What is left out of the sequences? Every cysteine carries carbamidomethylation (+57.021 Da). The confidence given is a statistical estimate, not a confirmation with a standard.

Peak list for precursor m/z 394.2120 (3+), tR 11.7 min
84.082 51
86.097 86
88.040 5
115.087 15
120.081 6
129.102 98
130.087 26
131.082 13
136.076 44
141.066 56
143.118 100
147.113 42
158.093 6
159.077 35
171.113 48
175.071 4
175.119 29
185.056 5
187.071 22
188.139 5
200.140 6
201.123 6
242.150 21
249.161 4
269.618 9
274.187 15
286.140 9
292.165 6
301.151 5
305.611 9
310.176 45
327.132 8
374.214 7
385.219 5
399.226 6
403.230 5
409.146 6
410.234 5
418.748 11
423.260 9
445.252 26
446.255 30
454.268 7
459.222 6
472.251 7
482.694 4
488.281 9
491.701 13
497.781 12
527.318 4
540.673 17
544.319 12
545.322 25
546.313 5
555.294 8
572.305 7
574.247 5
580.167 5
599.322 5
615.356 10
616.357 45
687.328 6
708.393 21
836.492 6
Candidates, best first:
  ADSAKGDIIYK [very high]
PTMs: none
Formula: C52H85N13O18
Matched intensity: 48%
Backbone bonds with an ion: 8 of 10
Species: Myxococcus xanthus
Stretches of unproven order: G6-I8
Peaks accounted for: {"immonium K-NH3": 84.082, "immonium L/I": 86.097, "immonium D": 88.040, "y(1)-H2O+": 129.102, "y(1)-NH3+": 130.087, "immonium Y": 136.076, "y(1)+": 147.113, "a(2)+": 159.077, "b(2)+": 187.071, "int GDI": 286.140, "y(2)-H2O+": 292.165, "int KGD": 301.151, "y(2)+": 310.176, "b(4)-H2O+": 327.132, "int GDII": 399.226, "y(7)-NH3++": 410.234, "y(7)++": 418.748, "y(3)+": 423.260, "y(8)++": 454.268, "y(9)++": 497.781, "y(10)++": 555.294, "y(6)+": 708.393, "y(7)+": 836.492}
Likely co-fragmented peptide: GLAVAAQR/2 at m/z 393.23, with b(2)+ 171.113, y(1)+ 175.119, b(3)+ 242.150, y(3)+ 374.214, y(4)+ 445.252, y(5)+ 544.319, y(6)+ 615.356

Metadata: Sample from Myxococcus xanthus DK 1622. Cells lysed in 2% SLS at 95 °C, reduced (TCEP), alkylated (iodoacetamide), acetone precipitated, trypsin digested, C18 desalted; nanoLC C18 120 min gradient on Q Exactive Plus, data-dependent MS/MS, label-free quantification (iBAQ). Sample conditions: strain: DK1622 derivative. Digestion protease: trypsin.